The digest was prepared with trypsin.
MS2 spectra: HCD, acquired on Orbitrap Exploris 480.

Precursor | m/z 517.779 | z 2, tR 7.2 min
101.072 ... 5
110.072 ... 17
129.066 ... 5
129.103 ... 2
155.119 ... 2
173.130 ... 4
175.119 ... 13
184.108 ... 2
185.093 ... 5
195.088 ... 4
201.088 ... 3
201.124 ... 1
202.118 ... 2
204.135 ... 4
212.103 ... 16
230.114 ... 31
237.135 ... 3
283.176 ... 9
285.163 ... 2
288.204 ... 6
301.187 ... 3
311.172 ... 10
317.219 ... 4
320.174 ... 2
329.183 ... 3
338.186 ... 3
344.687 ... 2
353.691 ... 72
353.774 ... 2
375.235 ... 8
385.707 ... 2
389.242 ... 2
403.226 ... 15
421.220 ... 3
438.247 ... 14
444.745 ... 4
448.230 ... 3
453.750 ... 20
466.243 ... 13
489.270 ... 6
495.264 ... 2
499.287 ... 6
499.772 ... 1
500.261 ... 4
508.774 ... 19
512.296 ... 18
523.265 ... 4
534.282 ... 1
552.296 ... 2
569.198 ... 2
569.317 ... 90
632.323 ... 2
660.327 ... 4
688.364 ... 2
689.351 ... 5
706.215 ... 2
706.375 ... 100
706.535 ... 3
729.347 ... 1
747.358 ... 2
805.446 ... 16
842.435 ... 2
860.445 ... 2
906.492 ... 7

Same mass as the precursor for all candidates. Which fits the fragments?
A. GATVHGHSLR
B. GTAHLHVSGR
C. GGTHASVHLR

Option A.

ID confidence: 0.99
Assignments:
m/z 706.375: y_6
m/z 569.317: y_5
m/z 353.691: y_6(2+)
m/z 230.114: b_3
m/z 453.750: y_8(2+)
m/z 508.774: prec-18(2+)
m/z 512.296: y_4
m/z 110.072: immonium H
m/z 212.103: b_3-18
m/z 805.446: y_7
m/z 403.226: y_7(2+)
m/z 438.247: a_5
m/z 175.119: y_1
m/z 466.243: b_5
m/z 311.172: b_4-18
m/z 375.235: y_3
m/z 906.492: y_8
m/z 288.204: y_2
m/z 489.270: y_9(2+)
m/z 689.351: y_6-17
m/z 129.066: b_2
m/z 101.072: a_2
m/z 444.745: y_8-18(2+)
m/z 195.088: int. HG
m/z 173.130: int. TV-28
m/z 523.265: b_6
m/z 660.327: b_7
m/z 237.135: int. VH
m/z 448.230: b_5-18
m/z 301.187: a_4
m/z 329.183: b_4
m/z 688.364: y_6-18
m/z 632.323: a_7
m/z 747.358: b_8
m/z 495.264: y_4-17
m/z 344.687: y_6-18(2+)
m/z 860.445: b_9
m/z 552.296: y_5-17
m/z 285.163: y_5(2+)
m/z 202.118: a_3
m/z 842.435: b_9-18
m/z 729.347: b_8-18
m/z 201.124: int. TV